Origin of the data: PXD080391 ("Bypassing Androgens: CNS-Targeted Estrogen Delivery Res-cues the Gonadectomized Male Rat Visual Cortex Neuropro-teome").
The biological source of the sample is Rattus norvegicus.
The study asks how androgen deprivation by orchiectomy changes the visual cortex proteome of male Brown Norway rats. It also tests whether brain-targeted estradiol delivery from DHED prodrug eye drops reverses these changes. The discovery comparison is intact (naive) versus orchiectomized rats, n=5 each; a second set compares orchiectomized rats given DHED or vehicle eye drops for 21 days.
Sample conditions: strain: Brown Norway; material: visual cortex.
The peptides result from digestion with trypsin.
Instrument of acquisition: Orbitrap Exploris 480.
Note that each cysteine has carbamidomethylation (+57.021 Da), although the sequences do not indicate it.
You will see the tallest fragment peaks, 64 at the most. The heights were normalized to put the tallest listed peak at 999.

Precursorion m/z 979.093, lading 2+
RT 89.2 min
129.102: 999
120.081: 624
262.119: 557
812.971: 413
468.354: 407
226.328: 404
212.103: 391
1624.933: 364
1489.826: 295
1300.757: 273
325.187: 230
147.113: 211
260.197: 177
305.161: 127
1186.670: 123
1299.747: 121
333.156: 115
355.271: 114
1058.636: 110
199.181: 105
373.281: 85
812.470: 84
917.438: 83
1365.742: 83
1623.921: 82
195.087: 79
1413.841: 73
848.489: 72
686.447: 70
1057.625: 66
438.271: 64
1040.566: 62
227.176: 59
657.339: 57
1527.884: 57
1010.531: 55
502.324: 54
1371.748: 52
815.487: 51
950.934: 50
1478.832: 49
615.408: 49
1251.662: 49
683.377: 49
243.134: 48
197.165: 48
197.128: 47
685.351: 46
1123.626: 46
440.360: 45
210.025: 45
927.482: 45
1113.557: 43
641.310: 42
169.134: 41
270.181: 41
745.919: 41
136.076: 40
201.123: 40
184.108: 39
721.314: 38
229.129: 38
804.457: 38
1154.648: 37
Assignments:
y1+ 147.113
y2+ 260.197
y13+ 1489.826
b2+ 227.176
b3+ 355.271
b4+ 468.354
y1-H2O+ 129.102
a2+ 199.181
a4+ 440.360
immonium Y 136.076
Best match: LLKIPVDTYNNILTVLK - probable
Monoisotopic mass: 1956.1659 Da | Bonds covered: 5 of 16 | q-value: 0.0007 | Protein's organism: Rattus norvegicus | Neutral mass: 1956.171 Da